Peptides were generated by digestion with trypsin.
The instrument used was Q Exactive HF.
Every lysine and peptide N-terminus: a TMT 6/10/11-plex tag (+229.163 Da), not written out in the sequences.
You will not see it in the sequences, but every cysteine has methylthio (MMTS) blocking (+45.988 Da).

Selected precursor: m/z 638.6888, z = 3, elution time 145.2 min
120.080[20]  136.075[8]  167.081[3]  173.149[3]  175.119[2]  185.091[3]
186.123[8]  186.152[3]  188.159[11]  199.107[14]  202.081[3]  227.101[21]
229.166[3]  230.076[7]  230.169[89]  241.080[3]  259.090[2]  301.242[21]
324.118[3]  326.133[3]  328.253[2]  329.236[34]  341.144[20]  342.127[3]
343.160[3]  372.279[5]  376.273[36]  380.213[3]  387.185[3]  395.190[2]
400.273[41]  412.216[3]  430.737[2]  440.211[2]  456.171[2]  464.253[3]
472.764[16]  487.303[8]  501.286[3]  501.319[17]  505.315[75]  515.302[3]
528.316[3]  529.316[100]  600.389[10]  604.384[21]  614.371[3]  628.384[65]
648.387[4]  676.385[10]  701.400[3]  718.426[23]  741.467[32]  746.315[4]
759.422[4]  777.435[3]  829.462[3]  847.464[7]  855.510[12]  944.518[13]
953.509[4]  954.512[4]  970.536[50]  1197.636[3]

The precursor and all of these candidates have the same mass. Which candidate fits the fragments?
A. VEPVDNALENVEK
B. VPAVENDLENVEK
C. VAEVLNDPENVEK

C

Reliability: 99%
Peak assignments:
529.316: b(3)
230.169: intact tag
505.315: y(2)
628.384: b(4)
970.536: b(7)
400.273: b(2)
376.273: y(1)
329.236: b(1)
741.467: b(5)
718.426: y(4)
301.242: a(1)
604.384: y(3)
227.101: int. PE
341.144: int. PEN
501.319: a(3)
472.764: y(6)(2+)
199.107: int. PE-CO
944.518: y(6)
855.510: b(6)
600.389: a(4)
487.303: y(2)-H2O
847.464: y(5)
230.076: int. ND
372.279: a(2)
954.512: b(7)-NH3 isotope
953.509: b(7)-NH3
464.253: y(6)-NH3(2+)
343.160: int. LND
324.118: int. DPE-H2O
829.462: y(5)-H2O
701.400: y(4)-NH3
342.127: int. DPE
202.081: int. ND-CO
456.171: int. NDPE
440.211: int. LNDP